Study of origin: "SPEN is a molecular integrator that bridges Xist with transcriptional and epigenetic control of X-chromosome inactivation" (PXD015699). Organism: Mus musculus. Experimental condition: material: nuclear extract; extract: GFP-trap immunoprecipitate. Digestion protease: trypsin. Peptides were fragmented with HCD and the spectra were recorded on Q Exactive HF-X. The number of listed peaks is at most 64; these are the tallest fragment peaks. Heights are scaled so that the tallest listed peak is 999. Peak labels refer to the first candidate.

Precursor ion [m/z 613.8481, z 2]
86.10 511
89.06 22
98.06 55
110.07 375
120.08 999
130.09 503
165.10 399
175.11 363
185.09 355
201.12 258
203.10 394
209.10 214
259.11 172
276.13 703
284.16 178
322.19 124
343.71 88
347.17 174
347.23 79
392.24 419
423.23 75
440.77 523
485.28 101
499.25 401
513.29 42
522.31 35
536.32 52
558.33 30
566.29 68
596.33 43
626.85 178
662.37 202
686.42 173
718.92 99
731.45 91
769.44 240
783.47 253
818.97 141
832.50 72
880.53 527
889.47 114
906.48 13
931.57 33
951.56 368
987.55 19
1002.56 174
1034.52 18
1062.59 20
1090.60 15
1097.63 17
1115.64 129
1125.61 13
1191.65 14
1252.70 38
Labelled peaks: 686.42 (y6), 343.71 (y6++), 783.47 (y7), 392.24 (y7++), 880.53 (y8), 440.77 (y8++), 951.56 (y9), 276.13 (b2), 347.17 (b3), 1062.59 (y10-NH3), 259.11 (b2-NH3), 185.09 (internal PS), 86.10 (Imm-L/I), 120.08 (Imm-F)
Proposed peptide: FQAPPPSTLLR (highly likely, 90%)
PTMs: none | Theoretical neutral mass: 1225.6819 Da | Precursor error: -0.2 ppm | Bond coverage: 4 of 10 | Source protein: Integrator complex subunit 5 (Ints5, Q8CHT3) | Measured neutral mass: 1225.682 Da
Probably mixed in: TTVTLAHLLAAREDLSK, charge 3, m/z 613.68; its peaks: 203.10 (b2), 347.23 (y3), 889.47 (y8), 1002.56 (y9), 1115.64 (y10), 1252.70 (y11)